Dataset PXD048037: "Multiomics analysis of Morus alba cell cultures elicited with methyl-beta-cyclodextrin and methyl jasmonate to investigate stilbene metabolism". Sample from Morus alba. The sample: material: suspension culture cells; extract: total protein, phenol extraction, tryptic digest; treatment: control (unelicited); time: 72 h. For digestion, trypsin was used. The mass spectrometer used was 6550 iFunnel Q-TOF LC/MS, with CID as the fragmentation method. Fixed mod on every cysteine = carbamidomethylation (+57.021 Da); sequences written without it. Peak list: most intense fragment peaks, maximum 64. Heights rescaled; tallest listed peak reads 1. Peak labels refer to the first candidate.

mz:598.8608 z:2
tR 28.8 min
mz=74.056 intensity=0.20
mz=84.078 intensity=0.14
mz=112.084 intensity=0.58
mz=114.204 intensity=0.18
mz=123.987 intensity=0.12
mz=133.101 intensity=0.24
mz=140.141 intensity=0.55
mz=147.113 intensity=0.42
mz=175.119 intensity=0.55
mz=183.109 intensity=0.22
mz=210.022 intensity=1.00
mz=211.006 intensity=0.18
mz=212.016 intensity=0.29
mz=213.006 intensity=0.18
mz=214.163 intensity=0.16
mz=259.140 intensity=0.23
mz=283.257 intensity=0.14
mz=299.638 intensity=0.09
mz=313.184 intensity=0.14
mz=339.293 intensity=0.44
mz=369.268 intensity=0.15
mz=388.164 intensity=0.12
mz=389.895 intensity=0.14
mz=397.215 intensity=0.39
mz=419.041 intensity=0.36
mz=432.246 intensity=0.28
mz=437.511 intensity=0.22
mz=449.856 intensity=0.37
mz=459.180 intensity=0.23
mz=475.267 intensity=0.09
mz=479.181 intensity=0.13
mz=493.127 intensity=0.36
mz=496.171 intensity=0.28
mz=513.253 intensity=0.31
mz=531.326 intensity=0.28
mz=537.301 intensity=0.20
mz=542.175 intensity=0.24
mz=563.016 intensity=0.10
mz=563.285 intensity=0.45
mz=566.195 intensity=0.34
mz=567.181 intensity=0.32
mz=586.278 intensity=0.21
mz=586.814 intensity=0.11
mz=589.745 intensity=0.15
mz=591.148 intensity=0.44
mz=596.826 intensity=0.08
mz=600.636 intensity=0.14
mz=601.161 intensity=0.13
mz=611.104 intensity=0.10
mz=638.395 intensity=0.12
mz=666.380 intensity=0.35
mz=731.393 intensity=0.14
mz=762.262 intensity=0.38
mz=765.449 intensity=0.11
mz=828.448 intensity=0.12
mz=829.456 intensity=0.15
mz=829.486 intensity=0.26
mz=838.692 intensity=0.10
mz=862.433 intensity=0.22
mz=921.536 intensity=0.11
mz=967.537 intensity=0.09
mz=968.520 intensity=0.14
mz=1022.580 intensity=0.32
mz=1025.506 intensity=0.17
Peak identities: y1 +R 175.12 | y4 +GVT 432.25 | y5 +V 531.33 | y7 +AE 731.39 | y8 +P 828.45 | b6 666.38 | b7 +V 765.45 | b9 +GV 921.54 | b10 +T 1022.58 | y2-NH3 259.14 | y9-NH3 967.54 | imm(R-NH3) 112.08
Rank 1: VIRPAEVGVTR
Chance of being right: 99%
Other candidates: none
Modified residues: none
Formula: C52H93N17O15
Theoretical neutral mass: 1195.7037 Da
Precursor mass error: +2.8 ppm
Bond coverage: 6 of 10
From protein: Mitochondrial pyruvate carrier (L484_012453, W9R8X9)
Position in protein: 385-395
Neutral mass: 1195.707 Da
Order not fixed by the main ion series: V1-R3, A5-E6, G8-V9